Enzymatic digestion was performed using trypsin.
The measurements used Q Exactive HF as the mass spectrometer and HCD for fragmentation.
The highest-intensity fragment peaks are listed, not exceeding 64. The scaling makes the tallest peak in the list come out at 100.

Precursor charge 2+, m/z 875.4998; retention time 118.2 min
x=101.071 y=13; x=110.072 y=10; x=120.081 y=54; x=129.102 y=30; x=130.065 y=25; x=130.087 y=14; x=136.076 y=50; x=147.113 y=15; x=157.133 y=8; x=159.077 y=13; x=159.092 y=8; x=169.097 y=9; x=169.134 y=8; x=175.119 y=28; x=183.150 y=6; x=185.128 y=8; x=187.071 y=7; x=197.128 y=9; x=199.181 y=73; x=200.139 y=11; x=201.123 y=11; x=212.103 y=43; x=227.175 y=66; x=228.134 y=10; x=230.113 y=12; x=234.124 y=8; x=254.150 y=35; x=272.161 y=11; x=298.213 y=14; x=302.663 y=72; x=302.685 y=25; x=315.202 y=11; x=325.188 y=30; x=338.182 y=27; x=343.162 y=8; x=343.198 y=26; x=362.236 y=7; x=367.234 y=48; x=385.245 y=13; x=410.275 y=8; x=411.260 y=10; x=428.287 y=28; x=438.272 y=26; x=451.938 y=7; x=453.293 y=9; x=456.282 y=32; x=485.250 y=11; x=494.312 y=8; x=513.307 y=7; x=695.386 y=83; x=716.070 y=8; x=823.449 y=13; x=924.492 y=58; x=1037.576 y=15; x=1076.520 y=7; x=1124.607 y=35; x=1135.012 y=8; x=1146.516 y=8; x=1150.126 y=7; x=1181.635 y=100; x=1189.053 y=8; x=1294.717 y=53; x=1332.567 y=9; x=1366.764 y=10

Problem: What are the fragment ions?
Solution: 175.119 y1+; 338.182 y2+; 485.250 y3+; 695.386 y5+; 823.449 y6+; 924.492 y7+; 1037.576 y8+; 1124.607 y9+; 1181.635 y10+; 1294.717 y11+; 227.175 b2+; 298.213 b3+; 385.245 b4+; 456.282 b5+; 367.234 b4-H2O+; 438.272 b5-H2O+; 199.181 a2+; 428.287 a5+; 157.133 int(LA-CO); 159.077 int(AS); 185.128 int(LA); 201.123 int(SL); 212.103 int(TQ-H2O); 230.113 int(TQ); 254.150 int(LAS-H2O); 272.161 int(LAS); 325.188 int(LTQ-H2O); 343.198 int(LTQ); 101.071 immonium Q; 120.081 immonium F; 136.076 immonium Y

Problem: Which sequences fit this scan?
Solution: LLASAIGSLTQPLFYR - 0.99

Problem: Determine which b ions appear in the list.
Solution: b2, b3, b4 and b5.

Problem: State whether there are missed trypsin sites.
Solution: Zero missed sites.

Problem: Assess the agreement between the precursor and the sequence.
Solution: Calculated m/z 875.4985 implies an error of +1.5 ppm.